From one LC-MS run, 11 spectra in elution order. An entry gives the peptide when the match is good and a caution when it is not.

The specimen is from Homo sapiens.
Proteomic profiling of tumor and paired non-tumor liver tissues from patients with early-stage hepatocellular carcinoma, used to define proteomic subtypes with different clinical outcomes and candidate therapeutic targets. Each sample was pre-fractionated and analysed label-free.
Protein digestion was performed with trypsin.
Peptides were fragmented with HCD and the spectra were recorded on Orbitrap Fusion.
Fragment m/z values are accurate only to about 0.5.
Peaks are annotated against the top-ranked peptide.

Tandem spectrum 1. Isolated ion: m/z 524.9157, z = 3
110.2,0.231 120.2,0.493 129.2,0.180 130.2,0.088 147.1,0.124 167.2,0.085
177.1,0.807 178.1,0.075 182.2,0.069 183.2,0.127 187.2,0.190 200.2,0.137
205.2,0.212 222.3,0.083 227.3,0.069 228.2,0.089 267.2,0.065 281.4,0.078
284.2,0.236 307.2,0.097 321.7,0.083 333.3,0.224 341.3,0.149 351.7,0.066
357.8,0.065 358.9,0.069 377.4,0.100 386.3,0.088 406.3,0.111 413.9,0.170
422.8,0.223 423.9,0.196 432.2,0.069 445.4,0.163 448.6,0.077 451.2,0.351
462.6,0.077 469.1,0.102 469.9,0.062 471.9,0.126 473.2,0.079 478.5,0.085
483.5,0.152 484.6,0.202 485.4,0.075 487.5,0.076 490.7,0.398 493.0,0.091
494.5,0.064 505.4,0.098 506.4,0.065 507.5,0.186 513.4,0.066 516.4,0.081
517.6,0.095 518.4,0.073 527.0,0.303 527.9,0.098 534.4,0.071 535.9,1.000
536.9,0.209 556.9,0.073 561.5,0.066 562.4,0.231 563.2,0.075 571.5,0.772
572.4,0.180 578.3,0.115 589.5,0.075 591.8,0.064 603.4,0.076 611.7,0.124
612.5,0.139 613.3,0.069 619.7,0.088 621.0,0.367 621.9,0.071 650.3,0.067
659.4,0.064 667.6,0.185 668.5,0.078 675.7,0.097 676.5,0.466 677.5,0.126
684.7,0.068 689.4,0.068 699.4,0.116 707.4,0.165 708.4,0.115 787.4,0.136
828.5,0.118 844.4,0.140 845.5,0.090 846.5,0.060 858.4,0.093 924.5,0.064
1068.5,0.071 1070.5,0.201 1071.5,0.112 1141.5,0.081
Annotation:
mz,ion
147.1,y_1+
284.2,y_2+
200.2,y_3++
513.4,y_4+
707.4,y_5+
844.4,y_6+
422.8,y_6++
487.5,y_7++
1070.5,y_8+
535.9,y_8++
1141.5,y_9+
571.5,y_9++
621.0,y_10++
205.2,b_2+
333.3,b_3+
432.2,b_4+
129.2,y_1-H2O+
267.2,y_2-NH3+
689.4,y_5-H2O+
527.0,y_8-H2O++
187.2,b_2-H2O+
177.1,a_2+
110.2,Imm-H
120.2,Imm-F
845.5,y_6+ iso1
1071.5,y_8+ iso1
ID: GFQVAPEHH[Carbamidomethyl]NDHK (weak) or GFQVAPEH[Carbamidomethyl]HNDHK (very weak)
The doubt is over which residue is modified.
Measured neutral mass: 1571.725 Da

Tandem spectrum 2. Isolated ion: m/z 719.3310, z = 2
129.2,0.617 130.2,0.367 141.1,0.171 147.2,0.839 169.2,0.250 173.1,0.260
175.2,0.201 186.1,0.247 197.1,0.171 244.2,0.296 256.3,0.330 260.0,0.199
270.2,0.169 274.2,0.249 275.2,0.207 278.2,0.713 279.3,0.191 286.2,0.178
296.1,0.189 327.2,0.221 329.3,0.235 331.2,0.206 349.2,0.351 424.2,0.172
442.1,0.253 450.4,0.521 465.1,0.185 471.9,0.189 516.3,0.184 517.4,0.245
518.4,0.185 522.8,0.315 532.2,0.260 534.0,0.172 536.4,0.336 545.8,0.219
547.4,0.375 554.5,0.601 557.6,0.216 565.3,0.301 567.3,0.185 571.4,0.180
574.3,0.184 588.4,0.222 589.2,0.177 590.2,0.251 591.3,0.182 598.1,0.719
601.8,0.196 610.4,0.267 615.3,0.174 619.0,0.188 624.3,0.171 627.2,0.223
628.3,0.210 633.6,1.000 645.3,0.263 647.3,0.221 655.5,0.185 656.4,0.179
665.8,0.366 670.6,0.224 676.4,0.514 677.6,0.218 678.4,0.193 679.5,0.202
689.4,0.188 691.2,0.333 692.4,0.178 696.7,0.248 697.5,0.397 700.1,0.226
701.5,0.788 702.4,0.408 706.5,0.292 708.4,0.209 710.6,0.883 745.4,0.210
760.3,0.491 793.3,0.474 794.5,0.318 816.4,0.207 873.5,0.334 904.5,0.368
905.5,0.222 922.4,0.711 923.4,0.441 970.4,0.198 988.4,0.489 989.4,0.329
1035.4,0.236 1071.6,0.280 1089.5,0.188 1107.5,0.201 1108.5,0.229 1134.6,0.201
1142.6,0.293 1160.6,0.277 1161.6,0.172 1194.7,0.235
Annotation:
mz,ion
147.2,y_1+
278.2,y_2+
349.2,y_3+
450.4,y_4+
565.3,y_5+
678.4,y_6+
793.3,y_7+
922.4,y_8+
1107.5,y_9+
554.5,y_9++
1194.7,y_10+
598.1,y_10++
633.6,y_11++
691.2,y_12++
173.1,b_2+
244.2,b_3+
331.2,b_4+
516.3,b_5+
645.3,b_6+
760.3,b_7+
873.5,b_8+
988.4,b_9+
1089.5,b_10+
1160.6,b_11+
129.2,y_1-H2O+
970.4,b_9-H2O+
1071.6,b_10-H2O+
1142.6,b_11-H2O+
710.6,prec-H2O++
923.4,y_8+ iso1
989.4,b_9+ iso1
1161.6,b_11+ iso1
ID: GDASK[Carbamidomethyl]EDIDTAMK (moderate)
Measured neutral mass: 1436.647 Da

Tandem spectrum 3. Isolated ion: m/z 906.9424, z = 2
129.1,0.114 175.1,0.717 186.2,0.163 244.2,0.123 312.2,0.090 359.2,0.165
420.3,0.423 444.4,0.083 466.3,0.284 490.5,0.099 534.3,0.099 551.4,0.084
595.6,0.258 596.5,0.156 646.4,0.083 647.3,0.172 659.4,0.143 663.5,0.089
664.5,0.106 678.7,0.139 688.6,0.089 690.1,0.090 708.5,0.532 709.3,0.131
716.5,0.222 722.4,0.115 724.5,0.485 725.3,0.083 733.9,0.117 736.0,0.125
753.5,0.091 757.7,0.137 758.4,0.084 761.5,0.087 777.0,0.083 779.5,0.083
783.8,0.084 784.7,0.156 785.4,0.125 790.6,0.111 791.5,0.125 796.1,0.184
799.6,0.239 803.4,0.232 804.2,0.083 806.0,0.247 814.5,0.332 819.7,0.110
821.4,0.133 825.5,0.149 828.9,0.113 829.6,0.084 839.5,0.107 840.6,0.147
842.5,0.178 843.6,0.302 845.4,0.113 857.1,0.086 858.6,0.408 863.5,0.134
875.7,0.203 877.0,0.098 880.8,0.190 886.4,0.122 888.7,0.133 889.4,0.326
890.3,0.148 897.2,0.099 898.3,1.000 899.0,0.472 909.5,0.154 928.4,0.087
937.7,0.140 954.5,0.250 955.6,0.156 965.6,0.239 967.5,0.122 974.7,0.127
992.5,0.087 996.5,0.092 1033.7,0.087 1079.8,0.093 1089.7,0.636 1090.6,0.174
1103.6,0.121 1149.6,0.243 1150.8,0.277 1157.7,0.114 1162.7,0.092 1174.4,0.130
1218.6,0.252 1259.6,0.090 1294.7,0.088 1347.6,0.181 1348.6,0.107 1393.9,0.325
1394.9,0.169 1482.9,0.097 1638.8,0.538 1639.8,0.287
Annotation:
mz,ion
175.1,y_1+
466.3,y_3+
595.6,y_4+
724.5,y_5+
839.5,y_6+
1294.7,y_10+
1393.9,y_11+
814.5,y_13++
186.2,b_2+
420.3,b_4+
845.4,b_8+
974.7,b_9+
1089.7,b_10+
1218.6,b_11+
1347.6,b_12+
1638.8,b_14+
821.4,y_6-H2O+
898.3,prec-H2O++
1090.6,b_10+ iso1
1348.6,b_12+ iso1
1394.9,y_11+ iso1
1639.8,b_14+ iso1
ID: GQPDVVVKEDEEYKR plus a sodium ion in place of a proton (+21.982 Da), site not determined (strong)
Measured neutral mass: 1811.870 Da

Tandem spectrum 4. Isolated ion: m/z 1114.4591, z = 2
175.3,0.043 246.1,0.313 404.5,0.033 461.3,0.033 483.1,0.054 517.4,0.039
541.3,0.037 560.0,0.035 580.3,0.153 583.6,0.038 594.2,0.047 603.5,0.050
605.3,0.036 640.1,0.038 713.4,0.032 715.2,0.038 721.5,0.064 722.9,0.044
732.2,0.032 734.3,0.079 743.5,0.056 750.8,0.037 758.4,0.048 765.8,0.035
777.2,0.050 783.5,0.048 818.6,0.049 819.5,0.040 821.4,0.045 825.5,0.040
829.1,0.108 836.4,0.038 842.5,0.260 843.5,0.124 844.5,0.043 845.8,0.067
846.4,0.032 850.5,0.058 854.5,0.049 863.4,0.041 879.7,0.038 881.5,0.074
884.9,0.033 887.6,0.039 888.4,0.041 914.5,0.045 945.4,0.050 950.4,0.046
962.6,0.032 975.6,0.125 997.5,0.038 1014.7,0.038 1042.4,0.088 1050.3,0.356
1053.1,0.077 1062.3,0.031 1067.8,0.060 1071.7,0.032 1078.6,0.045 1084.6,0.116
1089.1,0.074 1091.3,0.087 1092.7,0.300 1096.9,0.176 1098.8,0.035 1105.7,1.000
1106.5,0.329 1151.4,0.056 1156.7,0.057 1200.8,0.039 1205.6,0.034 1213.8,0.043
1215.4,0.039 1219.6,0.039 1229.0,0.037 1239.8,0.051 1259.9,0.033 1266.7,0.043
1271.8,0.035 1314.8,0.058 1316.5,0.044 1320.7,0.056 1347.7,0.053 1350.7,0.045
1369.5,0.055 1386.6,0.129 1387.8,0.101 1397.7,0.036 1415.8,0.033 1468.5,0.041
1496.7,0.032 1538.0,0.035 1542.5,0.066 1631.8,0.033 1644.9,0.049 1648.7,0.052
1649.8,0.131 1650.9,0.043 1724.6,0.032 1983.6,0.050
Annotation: none made
ID: no peptide assigned
Measured neutral mass: 2226.904 Da

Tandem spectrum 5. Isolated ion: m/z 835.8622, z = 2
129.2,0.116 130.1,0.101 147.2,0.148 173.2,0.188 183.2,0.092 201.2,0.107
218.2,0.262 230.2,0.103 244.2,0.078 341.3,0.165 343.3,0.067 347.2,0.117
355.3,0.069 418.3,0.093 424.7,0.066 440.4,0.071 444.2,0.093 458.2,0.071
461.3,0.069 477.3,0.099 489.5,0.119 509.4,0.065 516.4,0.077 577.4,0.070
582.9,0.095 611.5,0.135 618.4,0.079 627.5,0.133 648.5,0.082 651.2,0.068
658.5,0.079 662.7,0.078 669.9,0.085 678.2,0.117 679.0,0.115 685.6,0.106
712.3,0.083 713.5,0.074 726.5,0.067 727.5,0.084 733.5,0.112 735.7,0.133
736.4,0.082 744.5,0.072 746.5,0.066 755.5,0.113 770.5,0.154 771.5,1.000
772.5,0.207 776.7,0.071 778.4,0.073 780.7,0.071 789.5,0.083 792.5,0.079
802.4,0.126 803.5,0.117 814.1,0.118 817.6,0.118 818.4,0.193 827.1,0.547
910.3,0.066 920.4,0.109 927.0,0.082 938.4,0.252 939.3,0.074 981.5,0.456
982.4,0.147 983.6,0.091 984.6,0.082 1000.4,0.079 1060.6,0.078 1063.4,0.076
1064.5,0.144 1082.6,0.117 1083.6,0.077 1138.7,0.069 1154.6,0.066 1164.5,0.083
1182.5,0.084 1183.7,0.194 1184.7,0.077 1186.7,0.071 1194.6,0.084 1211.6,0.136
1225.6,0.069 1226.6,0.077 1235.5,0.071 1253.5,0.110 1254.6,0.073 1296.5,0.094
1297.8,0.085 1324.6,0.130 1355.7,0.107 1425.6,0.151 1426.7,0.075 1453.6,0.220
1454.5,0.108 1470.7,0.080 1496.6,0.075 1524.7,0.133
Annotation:
mz,ion
147.2,y_1+
218.2,y_2+
347.2,y_3+
418.3,y_4+
489.5,y_5+
733.5,y_7+
1060.6,y_10+
1211.6,y_11+
1355.7,y_13+
1470.7,y_14+
771.5,y_15++
201.2,b_2+
712.3,b_7+
938.4,b_9+
1182.5,b_11+
1253.5,b_12+
1324.6,b_13+
1453.6,b_14+
1524.7,b_15+
129.2,y_1-H2O+
618.4,y_6-H2O+
1194.6,y_11-NH3+
183.2,b_2-H2O+
355.3,b_4-H2O+
920.4,b_9-H2O+
1164.5,b_11-H2O+
173.2,a_2+
910.3,a_9+
1154.6,a_11+
1225.6,a_12+
1425.6,a_14+
1496.6,a_15+
827.1,prec-H2O++
939.3,b_9+ iso1
1254.6,b_12+ iso1
1454.5,b_14+ iso1
ID: EADGSETPEPFAAEAK + a sodium ion in place of a proton (+21.982 Da) (site open) (strong)
Measured neutral mass: 1669.710 Da

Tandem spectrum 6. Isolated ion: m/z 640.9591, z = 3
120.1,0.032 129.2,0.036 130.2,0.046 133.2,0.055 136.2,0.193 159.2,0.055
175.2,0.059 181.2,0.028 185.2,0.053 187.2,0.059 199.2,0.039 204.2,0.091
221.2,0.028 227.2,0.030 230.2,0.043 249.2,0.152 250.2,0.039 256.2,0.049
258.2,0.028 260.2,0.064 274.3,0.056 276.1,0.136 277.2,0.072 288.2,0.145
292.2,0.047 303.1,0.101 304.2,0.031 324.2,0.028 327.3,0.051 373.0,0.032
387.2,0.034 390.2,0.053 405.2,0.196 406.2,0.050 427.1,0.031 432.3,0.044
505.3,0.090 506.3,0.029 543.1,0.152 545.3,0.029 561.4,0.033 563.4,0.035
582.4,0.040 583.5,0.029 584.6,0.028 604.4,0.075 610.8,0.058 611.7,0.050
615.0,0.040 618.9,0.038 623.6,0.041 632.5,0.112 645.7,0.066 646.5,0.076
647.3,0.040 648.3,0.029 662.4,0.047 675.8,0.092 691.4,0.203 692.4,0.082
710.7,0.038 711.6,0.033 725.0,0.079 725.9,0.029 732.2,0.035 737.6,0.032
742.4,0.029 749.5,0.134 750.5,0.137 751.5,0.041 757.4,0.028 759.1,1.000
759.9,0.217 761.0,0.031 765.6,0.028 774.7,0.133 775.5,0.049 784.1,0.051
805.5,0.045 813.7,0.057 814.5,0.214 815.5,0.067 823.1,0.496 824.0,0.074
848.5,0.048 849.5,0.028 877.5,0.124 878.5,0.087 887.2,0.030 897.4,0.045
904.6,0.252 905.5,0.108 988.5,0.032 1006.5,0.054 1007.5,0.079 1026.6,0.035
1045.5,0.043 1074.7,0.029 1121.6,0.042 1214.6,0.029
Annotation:
mz,ion
175.2,y_1+
303.1,y_2+
432.3,y_3+
561.4,y_4+
662.4,y_5+
749.5,y_6+
848.5,y_7+
759.1,y_12++
823.1,y_13++
904.6,y_14++
405.2,b_3+
249.2,a_2+
136.2,Imm-Y
406.2,b_3+ iso1
849.5,y_7+ iso1
ID: LYQPEYQEVSTEEQR and a sodium ion in place of a proton (+21.982 Da), position not fixed by the fragments (strong)
Measured neutral mass: 1919.855 Da

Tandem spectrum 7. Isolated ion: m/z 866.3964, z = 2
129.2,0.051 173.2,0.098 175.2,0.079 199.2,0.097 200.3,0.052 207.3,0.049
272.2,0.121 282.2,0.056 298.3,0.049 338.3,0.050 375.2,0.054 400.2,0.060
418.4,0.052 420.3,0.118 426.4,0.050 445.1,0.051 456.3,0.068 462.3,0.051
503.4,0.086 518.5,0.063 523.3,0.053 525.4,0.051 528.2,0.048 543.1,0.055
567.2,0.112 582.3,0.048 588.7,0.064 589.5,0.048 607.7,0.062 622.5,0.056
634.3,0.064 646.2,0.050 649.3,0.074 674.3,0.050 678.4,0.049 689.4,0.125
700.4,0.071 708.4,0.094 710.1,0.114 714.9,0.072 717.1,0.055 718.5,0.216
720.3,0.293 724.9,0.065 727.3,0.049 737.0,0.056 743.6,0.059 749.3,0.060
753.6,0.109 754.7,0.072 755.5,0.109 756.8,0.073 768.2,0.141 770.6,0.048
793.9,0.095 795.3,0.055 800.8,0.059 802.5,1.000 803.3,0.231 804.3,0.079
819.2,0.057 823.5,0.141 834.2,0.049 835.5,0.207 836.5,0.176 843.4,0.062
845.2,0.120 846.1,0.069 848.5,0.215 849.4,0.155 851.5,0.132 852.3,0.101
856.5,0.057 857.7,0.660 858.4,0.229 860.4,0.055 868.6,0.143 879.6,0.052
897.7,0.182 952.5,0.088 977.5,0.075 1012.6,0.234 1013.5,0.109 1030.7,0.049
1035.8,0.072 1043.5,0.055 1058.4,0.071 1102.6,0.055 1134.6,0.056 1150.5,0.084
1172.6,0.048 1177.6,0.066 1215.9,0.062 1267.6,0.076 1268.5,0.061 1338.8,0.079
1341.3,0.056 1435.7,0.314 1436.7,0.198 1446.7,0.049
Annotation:
mz,ion
175.2,y_1+
272.2,y_2+
768.2,y_6+
897.7,y_7+
1012.6,y_8+
689.4,y_11++
802.5,y_13++
720.3,b_6+
835.5,b_7+
879.6,y_7-H2O+
338.3,b_3-NH3+
857.7,prec-H2O++
1013.5,y_8+ iso1
ID: KPEEVDDEVFYSPR plus a sodium ion in place of a proton (+21.982 Da), site not determined (strong)
Measured neutral mass: 1730.778 Da

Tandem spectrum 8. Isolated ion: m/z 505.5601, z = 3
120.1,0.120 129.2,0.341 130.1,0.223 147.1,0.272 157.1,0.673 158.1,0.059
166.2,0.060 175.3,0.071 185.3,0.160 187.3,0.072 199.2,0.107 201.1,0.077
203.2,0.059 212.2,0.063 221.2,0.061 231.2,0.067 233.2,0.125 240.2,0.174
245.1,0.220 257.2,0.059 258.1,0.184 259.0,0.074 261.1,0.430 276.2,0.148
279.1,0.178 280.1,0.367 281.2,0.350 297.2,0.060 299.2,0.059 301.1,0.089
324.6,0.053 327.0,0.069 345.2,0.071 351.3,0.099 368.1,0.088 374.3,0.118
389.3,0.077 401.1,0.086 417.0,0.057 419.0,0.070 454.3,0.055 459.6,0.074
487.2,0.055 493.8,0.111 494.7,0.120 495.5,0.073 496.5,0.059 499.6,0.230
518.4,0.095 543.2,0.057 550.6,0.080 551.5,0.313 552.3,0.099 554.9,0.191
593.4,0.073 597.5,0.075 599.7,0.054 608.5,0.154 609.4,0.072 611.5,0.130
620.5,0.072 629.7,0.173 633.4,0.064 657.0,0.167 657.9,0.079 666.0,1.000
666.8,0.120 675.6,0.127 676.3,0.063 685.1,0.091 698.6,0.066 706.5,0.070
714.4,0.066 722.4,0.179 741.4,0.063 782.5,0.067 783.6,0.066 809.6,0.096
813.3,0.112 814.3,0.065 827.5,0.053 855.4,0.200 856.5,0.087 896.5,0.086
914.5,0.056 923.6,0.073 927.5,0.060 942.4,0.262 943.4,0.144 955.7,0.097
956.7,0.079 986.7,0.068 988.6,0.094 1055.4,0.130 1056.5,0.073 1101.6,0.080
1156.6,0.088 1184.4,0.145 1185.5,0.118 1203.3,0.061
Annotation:
mz,ion
147.1,y_1+
276.2,y_2+
389.3,y_3+
518.4,y_4+
855.4,y_7+
986.7,y_8+
493.8,y_8++
608.5,y_10++
666.0,y_11++
722.4,y_12++
185.3,b_2+
374.3,b_7++
620.5,b_11++
685.1,b_12++
129.2,y_1-H2O+
258.1,y_2-H2O+
657.0,y_11-H2O++
554.9,b_10-H2O++
611.5,b_11-H2O++
157.1,a_2+
856.5,y_7+ iso1
ID: AIDDNMSLDEIEK, carrying a sodium ion in place of a proton (+21.982 Da) at an undetermined site (strong)
Measured neutral mass: 1513.658 Da

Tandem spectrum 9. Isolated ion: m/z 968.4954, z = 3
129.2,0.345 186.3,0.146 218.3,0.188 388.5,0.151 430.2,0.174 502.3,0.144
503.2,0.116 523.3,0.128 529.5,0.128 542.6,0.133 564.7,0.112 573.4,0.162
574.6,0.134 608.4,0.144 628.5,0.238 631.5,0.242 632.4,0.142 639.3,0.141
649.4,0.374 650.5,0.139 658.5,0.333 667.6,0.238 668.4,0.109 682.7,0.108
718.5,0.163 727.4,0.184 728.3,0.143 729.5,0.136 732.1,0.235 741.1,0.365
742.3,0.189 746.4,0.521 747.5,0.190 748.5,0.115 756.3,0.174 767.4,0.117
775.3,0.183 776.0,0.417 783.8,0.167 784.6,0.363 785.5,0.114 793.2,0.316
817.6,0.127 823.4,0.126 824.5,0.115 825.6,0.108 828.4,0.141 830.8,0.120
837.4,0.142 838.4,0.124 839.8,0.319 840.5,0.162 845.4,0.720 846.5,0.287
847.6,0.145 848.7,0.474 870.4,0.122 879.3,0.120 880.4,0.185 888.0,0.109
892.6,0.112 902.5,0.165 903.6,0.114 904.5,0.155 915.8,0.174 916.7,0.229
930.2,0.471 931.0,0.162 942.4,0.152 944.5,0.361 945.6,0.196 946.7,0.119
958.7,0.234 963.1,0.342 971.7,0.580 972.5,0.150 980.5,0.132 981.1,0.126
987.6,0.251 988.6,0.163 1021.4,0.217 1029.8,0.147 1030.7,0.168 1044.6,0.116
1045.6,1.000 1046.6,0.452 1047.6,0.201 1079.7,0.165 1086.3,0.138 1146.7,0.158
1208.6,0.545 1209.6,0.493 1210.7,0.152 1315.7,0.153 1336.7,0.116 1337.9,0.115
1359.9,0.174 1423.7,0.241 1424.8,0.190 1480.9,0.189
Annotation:
mz,ion
218.3,y_2+
502.3,y_5+
631.5,y_6+
746.4,y_7+
845.4,y_8+
944.5,y_9+
1045.6,y_10+
1208.6,y_11+
1336.7,y_12+
1359.9,y_24++
727.4,b_6+
987.6,b_8+
1044.6,b_9+
667.6,b_12++
1480.9,b_13+
741.1,b_13++
784.6,b_14++
848.7,b_15++
930.2,b_16++
980.5,b_17++
1079.7,b_19++
828.4,y_8-NH3+
1315.7,b_12-H2O+
971.7,b_17-H2O++
573.4,b_5-NH3+ or b_10++
839.8,b_22+++ or b_15-H2O++
1423.7,y_13+ or y_25++
747.5,y_7+ iso1
846.5,y_8+ iso1
945.6,y_9+ iso1
988.6,b_8+ iso1
1046.6,y_10+ iso1
1209.6,y_11+ iso1
1337.9,y_12+ iso1
ID: GKPIH[Carbamidomethyl]HFLGTSTFSQYTVVDENAVAK (very weak) or GKPIHH[Carbamidomethyl]FLGTSTFSQYTVVDENAVAK (very weak) or GK[Carbamidomethyl]PIHHFLGTSTFSQYTVVDENAVAK (very weak)
The doubt is over which residue is modified.
Measured neutral mass: 2902.464 Da

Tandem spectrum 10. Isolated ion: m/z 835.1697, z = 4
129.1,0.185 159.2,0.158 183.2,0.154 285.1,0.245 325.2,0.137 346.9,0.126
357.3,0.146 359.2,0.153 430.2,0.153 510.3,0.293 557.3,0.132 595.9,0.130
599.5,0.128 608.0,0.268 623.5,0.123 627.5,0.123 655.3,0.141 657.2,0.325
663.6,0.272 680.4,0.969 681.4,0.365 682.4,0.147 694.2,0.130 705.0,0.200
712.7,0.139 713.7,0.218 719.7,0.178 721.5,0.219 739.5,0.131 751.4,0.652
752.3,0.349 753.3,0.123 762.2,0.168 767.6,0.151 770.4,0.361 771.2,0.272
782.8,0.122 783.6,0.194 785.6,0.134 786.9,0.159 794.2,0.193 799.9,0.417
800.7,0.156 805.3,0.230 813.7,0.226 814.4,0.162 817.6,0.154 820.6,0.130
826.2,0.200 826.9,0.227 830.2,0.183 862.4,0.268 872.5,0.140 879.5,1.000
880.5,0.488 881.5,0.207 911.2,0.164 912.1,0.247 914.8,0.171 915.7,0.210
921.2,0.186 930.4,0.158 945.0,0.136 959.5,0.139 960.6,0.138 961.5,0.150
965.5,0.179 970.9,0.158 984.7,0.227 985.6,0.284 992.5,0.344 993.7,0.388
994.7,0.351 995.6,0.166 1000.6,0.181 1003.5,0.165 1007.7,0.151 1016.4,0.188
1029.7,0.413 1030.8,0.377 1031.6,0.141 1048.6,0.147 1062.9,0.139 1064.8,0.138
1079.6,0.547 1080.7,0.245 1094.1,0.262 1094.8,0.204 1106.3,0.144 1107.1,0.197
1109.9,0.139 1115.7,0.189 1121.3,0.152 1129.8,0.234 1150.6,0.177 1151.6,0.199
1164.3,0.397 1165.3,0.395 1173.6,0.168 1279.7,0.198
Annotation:
mz,ion
510.3,y_4+
623.5,y_5+
680.4,y_6+
751.4,y_7+
879.5,y_8+
992.5,y_9+
1079.6,y_10+
1150.6,y_11+
1279.7,y_12+
357.3,b_3+
655.3,b_6+
872.5,b_8+
1000.6,b_9+
770.4,b_14++
965.5,b_17++
993.7,b_18++
1029.7,b_19++
1094.1,b_20++
1129.8,b_21++
862.4,y_8-NH3+
1164.3,b_22-H2O++
681.4,y_6+ iso1
752.3,y_7+ iso1
880.5,y_8+ iso1
1080.7,y_10+ iso1
ID: KVEGQLGC[Carbamidomethyl]KPEVTIEC[Carbamidomethyl]TGAEASIQAGIYATR at M+1 (strong)
Measured neutral mass: 3336.650 Da (M+1 peak); Stretches of unproven order: K1-E3, G4-L6, G7-C8, P10-I14, E15-T17, Y28-R31

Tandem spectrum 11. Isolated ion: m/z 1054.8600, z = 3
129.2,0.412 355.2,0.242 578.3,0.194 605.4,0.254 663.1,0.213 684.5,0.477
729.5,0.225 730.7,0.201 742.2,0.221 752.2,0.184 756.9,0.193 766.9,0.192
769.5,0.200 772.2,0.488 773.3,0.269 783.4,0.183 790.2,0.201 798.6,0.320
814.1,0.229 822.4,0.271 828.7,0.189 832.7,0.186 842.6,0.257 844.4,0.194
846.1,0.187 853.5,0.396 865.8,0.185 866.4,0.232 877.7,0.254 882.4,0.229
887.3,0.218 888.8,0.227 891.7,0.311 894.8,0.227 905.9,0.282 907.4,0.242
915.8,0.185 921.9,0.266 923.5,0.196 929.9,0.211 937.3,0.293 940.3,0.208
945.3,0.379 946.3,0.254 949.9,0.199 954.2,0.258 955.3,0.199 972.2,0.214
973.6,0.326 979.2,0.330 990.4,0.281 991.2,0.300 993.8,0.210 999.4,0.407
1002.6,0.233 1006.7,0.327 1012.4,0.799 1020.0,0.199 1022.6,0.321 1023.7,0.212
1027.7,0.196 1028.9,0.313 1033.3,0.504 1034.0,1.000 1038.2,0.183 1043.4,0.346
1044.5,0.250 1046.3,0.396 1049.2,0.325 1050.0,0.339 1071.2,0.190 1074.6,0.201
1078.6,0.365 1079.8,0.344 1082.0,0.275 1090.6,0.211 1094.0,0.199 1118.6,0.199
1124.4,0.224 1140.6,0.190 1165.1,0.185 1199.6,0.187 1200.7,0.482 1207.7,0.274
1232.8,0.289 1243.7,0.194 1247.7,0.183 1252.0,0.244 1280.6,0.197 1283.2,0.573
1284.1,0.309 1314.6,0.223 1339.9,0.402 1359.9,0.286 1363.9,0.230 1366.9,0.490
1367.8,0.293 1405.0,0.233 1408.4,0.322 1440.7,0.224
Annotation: none made
ID: no peptide assigned
Measured neutral mass: 3161.558 Da